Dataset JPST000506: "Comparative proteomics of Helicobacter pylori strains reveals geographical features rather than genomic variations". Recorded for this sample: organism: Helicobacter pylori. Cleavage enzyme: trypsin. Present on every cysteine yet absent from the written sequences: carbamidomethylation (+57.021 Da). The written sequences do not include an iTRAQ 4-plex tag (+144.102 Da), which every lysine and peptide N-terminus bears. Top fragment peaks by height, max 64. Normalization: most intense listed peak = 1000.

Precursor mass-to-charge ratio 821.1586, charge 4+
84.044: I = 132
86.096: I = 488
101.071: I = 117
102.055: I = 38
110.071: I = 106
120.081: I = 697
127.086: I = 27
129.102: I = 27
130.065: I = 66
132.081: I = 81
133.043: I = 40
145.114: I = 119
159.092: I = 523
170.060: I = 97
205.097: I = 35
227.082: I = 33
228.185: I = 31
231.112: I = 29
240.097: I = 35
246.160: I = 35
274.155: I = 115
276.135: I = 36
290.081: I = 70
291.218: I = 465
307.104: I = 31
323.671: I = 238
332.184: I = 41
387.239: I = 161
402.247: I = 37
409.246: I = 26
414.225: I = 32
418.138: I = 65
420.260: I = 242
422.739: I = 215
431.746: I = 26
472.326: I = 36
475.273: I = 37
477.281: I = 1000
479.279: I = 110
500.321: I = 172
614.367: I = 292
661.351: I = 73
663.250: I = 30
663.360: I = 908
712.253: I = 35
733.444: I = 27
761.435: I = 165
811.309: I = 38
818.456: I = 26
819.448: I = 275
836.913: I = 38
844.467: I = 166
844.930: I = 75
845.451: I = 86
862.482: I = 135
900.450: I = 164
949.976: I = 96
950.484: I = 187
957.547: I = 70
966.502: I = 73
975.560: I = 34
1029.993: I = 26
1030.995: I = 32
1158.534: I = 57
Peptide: ELLNFTLLSDEDHQVCEQFGVWGEK
Estimated confidence: 99%
Other candidates: n/a
Modifications: only the fixed ones; Theoretical neutral mass: 3280.5954 Da; Mass error: +3.0 ppm; Bond coverage: 16 of 24; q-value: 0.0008; Precursor neutral mass: 3280.605 Da; Residues the ladder does not order: L8-Q14, E17-Q18, G20-V21
Fragment matches: 84.044 (E-H2O immonium), 86.096 (L/I immonium), 101.071 (Q immonium), 102.055 (E immonium), 110.071 (H immonium), 120.081 (F immonium), 133.043 (C(cam) immonium), 159.092 (W immonium), 205.097 (internal FG), 246.160 (a1), 274.155 (b1), 276.135 (internal QF), 290.081 (internal CE), 291.218 (y1), 323.671 (y4-NH3^2+), 332.184 (y4^2+), 387.239 (b2), 402.247 (y2-H2O), 418.138 (internal CEQ), 420.260 (y2), 472.326 (a3), 477.281 (y3), 500.321 (b3), 614.367 (b4), 663.360 (y4), 761.435 (b5), 819.448 (y6), 844.467 (b6-H2O), 845.451 (b6-NH3), 862.482 (b6), 900.450 (b14^2+), 949.976 (b15^2+), 950.484 (b15^2+ 13C), 957.547 (b7-H2O), 966.502 (y7), 975.560 (b7), 1029.993 (b16^2+), 1158.534 (b18^2+)